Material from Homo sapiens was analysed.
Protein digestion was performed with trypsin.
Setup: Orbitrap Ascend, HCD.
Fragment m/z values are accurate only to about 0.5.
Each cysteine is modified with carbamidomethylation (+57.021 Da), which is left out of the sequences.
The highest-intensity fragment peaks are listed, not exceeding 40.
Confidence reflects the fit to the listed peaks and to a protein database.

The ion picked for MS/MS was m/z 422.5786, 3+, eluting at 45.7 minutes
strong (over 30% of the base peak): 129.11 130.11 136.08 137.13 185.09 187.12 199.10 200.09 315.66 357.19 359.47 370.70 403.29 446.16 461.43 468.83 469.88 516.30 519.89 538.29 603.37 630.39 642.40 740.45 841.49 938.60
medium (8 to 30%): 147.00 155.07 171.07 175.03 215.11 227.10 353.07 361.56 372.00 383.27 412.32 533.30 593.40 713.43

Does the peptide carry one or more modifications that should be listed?
Yes, modified as follows: a heavy SILAC label on R11.

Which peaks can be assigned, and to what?
185.09 -> y1 +R[Label:13C(6)15N(4)] | 516.30 -> y4 +FLA | 603.37 -> y5 +S | 740.45 -> y6 +H | 370.70 -> y6^2+ | 841.49 -> y7 +T | 938.60 -> y8 +P | 469.88 -> y8^2+ | 227.10 -> b2 +LL | 412.32 -> y7-H2O^2+ | 199.10 -> a2

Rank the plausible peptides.
* LLTPTHSFLAR[Label:13C(6)15N(4)] (prob. 98%)

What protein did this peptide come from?
Ensconsin (MAP7, Q14244), residues 229 to 239.